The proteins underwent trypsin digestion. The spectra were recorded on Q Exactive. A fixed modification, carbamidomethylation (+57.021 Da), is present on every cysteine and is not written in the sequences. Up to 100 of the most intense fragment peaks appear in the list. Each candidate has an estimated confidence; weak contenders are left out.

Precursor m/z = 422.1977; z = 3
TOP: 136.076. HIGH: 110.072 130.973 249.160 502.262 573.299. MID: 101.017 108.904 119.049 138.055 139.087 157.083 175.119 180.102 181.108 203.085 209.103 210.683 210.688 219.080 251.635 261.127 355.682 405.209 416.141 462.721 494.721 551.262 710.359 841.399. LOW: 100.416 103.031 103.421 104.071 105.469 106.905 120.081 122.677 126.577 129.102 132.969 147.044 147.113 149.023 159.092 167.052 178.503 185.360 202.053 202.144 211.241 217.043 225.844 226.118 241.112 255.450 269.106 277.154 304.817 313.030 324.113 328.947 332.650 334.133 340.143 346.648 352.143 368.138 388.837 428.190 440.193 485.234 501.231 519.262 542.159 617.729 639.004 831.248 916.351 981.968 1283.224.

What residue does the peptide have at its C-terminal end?
It is arginine (R).

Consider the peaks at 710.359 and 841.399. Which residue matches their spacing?
Taking the difference yields 131.040, in agreement with methionine (M), residue mass 131.040.

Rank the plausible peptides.
YIM(ox)MHAPTER
Probability: 0.95

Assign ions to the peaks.
136.076 [imm. Y], 502.262 [y4], 110.072 [imm. H], 249.160 [a2], 573.299 [y5], 175.119 [y1], 494.721 [y8^2], 355.682 [y6^2], 462.721 [y8-64^2], 551.262 [y9^2], 251.635 [y4^2], 209.103 [int(HA)], 710.359 [y6], 261.127 [int(IM(ox))], 416.141 [int(M(ox)MH)], 841.399 [y7], 181.108 [int(HA-28)], 405.209 [y3], 485.234 [y4-17], 519.262 [y9-64^2], 269.106 [int(MH)], 277.154 [b2], 340.143 [int(MHA)], 346.648 [b5^2], 241.112 [int(MH-28)]

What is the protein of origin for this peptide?
ATP phosphoribosyltransferase (hisG, P60757), residues 228 to 237.

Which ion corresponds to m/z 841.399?
The peak at m/z 841.399 is assigned to y7, which represents the last 7 residues (MHAPTER), charge 1+.

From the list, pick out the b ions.
b2 and b5.

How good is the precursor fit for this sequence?
Error in ppm: -2.2 (calculated m/z 422.1986).